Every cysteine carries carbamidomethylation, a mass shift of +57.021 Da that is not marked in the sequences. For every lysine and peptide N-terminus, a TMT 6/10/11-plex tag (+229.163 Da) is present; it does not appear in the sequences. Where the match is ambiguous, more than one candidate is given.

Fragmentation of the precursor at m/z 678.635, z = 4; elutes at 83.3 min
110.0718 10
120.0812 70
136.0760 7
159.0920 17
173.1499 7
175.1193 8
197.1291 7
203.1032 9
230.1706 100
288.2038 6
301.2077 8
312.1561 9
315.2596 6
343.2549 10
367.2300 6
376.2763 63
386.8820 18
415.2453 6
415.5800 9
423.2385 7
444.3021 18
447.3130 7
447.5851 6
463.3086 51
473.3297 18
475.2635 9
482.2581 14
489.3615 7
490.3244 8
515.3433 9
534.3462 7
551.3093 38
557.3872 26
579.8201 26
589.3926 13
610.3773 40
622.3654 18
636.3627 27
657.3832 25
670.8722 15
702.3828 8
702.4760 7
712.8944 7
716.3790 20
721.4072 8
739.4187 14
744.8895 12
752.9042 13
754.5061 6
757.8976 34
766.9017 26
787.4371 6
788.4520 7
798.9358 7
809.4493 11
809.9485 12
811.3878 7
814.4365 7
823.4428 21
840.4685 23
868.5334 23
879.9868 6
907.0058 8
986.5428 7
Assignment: HDFKDGICTLLITEFSK [confident]
Modified residues: only the fixed ones
Backbone bonds with an ion: 14 of 16
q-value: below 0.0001
From protein: Myomesin-1 (Myom1, Q62234)
Residues whose order the peaks leave open: F3-D5
Peak labels: Imm-H 110.0718 | Imm-F 120.0812 | intact tag 230.1706 | b1 367.2300 | y1 376.2763 | b6 3+ 386.8820 | y2 463.3086 | b2 482.2581 | b5 2+ 551.3093 | b6 2+ 579.8201 | y3 610.3773 | b7 2+ 636.3627 | b8 2+ 716.3790 | y4-H2O 721.4072 | y4 739.4187 | b9-H2O 2+ 757.8976 | b9 2+ 766.9017 | b10-H2O 2+ 814.4365 | b10 2+ 823.4428 | y5 840.4685 | b11 2+ 879.9868

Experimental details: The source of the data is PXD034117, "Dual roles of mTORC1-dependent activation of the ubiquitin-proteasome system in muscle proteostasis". Material from Mus musculus was analysed. Sample conditions: material: skeletal muscle. Protein digestion was performed with trypsin. Instrument used: Q Exactive HF.